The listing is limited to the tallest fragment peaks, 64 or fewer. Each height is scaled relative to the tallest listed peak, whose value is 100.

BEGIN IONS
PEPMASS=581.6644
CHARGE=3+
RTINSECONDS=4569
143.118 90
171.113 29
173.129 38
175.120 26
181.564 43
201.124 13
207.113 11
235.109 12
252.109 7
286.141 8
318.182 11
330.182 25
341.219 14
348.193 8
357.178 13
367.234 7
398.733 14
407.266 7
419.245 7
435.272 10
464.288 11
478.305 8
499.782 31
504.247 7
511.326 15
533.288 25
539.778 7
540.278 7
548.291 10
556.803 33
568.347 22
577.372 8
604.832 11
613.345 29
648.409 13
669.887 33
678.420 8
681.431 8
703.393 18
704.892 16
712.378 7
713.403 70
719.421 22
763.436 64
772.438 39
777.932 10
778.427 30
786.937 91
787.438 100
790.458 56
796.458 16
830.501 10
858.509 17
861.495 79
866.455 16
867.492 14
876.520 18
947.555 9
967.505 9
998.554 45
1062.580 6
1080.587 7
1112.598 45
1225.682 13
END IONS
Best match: AVFSLLNHAANK[+42.0106]FIR
Confidence in the match: high
Monoisotopic mass: 1741.9628 Da; Cleavages seen: 11 of 14; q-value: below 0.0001
Peak labels: 143.118 = a2, 171.113 = b2, 173.129 = internal SL-CO, 175.120 = y1, 201.124 = internal SL, 207.113 = internal FS-CO, 235.109 = internal FS, 252.109 = internal NH, 318.182 = b3, 330.182 = internal FSL-H2O, 341.219 = internal LLN, 348.193 = internal FSL, 435.272 = y3, 499.782 = y8^2, 548.291 = y9-NH3^2, 556.803 = y9^2, 604.832 = y10-NH3^2, 613.345 = y10^2, 669.887 = y11^2, 704.892 = y12-NH3^2, 713.403 = y12^2, 719.421 = y5, 777.932 = y13-H2O^2, 778.427 = y13-NH3^2, 786.937 = y13^2, 787.438 = y13^2+i, 790.458 = y6, 861.495 = y7, 998.554 = y8, 1112.598 = y9, 1225.682 = y10

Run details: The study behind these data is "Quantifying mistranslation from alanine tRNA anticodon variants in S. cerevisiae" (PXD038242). Source organism: Saccharomyces cerevisiae. Conditions of this sample: material: cells; medium: medium lacking leucine and uracil. The protease used was trypsin. The spectra come from Orbitrap Eclipse, and fragmentation was by HCD.